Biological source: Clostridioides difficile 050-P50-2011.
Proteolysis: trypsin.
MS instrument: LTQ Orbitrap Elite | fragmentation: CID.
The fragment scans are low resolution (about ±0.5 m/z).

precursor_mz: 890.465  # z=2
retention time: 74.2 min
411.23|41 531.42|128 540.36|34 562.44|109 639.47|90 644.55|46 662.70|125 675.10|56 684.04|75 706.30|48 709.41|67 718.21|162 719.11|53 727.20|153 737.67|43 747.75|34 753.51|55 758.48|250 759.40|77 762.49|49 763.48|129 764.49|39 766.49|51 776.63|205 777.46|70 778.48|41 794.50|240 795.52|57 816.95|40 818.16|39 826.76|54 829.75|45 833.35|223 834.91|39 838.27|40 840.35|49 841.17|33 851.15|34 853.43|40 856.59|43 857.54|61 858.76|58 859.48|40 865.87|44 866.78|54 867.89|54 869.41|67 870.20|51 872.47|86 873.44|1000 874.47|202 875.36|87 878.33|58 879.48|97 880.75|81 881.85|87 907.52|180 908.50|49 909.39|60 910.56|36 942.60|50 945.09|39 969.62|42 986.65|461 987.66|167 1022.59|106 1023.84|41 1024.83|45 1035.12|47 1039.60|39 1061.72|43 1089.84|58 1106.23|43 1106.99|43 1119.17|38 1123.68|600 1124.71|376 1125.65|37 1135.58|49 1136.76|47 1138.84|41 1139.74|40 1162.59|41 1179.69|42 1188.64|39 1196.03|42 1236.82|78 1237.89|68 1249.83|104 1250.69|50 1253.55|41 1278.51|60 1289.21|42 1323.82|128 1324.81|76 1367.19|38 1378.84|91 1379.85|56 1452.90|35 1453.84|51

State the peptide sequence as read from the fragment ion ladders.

At charge 2+, a precursor m/z of 890.465 gives a neutral mass of 1778.915 Da.

Reading from the C-terminal end, the y series starts at water plus a proton (19.018):
y(n) 531.42: +512.40 = a gap (residues unknown)
y(n) 644.55: +113.13 = L/I
y(n) 758.48: +113.93 = N
y(n) 873.44: +114.96 = D
y(n) 986.65: +113.21 = L/I
y(n) 1123.68: +137.03 = H
y(n) 1236.82: +113.14 = L/I
y(n) 1323.82: +87.00 = S
y(n) 1452.90: +129.08 = E
Remainder from the last y ion to MH+: 327.02 = a gap (residues unknown)

The b ladder begins at 1.007 (a proton) and is read from the N-terminus:
b(n) 794.50: +793.49 = a gap (residues unknown)
b(n) 907.52: +113.02 = L/I
b(n) 1022.59: +115.07 = D
b(n) 1249.83: +227.24 = possibly A + R, or K/Q + V, or L/I + N
b(n) 1378.84: +129.01 = E
Whole peptide (MH+, less water) minus the last b ion: 383.07 = a gap (residues unknown)

The steps fix [gap 327.02]ESLHLDNLE[gap 383.07], where a mass stands for residues that they leave open. L is written for L/I.

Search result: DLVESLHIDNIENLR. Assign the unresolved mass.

- DLV: calculated 327.179, observed 327.02
- NLR: calculated 383.228, observed 383.07
Total: 1778.916 Da calculated, 1778.915 Da from the precursor.

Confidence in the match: very strong, 99%
Ion assignments: y4+ (531.42) | y5+ +I (644.55) | y6+ +N (758.48) | y7+ +D (873.44) | y8+ +I (986.65) | y9+ +H (1123.68) | y9++ (562.44) | y10+ +L (1236.82) | y11+ +S (1323.82) | y11++ (662.70) | y12+ +E (1452.90) | y12++ (727.20) | y14++ +LV (833.35) | b7+ (794.50) | b8+ +I (907.52) | b9+ +D (1022.59) | b11+ +NI (1249.83) | b12+ +E (1378.84) | y8-NH3+ (969.62) | b6-H2O+ (639.47) | a7+ (766.49) | y13++ or b7-H2O+ (776.63) | parent-H2O++ (881.85) | y6+ isotope (759.40) | b7+ isotope (795.52) | y7+ isotope (874.47) | b8+ isotope (908.50) | y8+ isotope (987.66) | y9+ isotope (1124.71) | y10+ isotope (1237.89) | b11+ isotope (1250.69) | y11+ isotope (1324.81) | b12+ isotope (1379.85)